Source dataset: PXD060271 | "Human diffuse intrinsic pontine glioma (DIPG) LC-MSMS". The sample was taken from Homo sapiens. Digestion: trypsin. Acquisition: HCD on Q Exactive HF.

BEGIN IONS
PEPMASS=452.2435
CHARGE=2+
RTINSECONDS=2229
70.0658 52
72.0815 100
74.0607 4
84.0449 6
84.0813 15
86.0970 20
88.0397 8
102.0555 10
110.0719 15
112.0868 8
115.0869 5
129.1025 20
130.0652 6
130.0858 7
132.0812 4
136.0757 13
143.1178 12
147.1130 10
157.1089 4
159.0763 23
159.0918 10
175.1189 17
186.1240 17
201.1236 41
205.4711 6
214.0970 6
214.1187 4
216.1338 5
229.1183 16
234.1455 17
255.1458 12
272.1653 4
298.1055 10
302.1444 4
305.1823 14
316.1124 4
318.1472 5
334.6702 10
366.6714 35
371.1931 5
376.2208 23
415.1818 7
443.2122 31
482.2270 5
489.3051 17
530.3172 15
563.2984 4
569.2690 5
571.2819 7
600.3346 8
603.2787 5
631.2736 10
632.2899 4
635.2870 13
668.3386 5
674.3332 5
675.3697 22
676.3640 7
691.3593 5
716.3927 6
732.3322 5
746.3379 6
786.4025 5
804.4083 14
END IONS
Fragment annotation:
72.0815	imm V
84.0449	imm E-H2O
84.0813	imm K-NH3
86.0970	imm L/I
102.0555	imm E
129.1025	y1-H2O+
130.0858	y1-NH3+
147.1130	y1+
201.1236	a2+
216.1338	y2-H2O+
229.1183	b2+
234.1455	y2+
305.1823	y3+
371.1931	int E(+57.02)IA
376.2208	y4+
415.1818	b3+
489.3051	y5+
675.3697	y6+
786.4025	y7-H2O+
804.4083	y7+
Putative IDs:
1) VEE(+57.02)IAASK 0.90
Elemental formula: C38H66N10O15
Matched intensity: 46%
Backbone bonds with an ion: 7 of 7
Protein match: Large ribosomal subunit protein eL20 (RPL18A, Q02543)
Position in protein: 129-136
Species: Homo sapiens
Observed mass: 902.472 Da
Order not shown by the fragments: none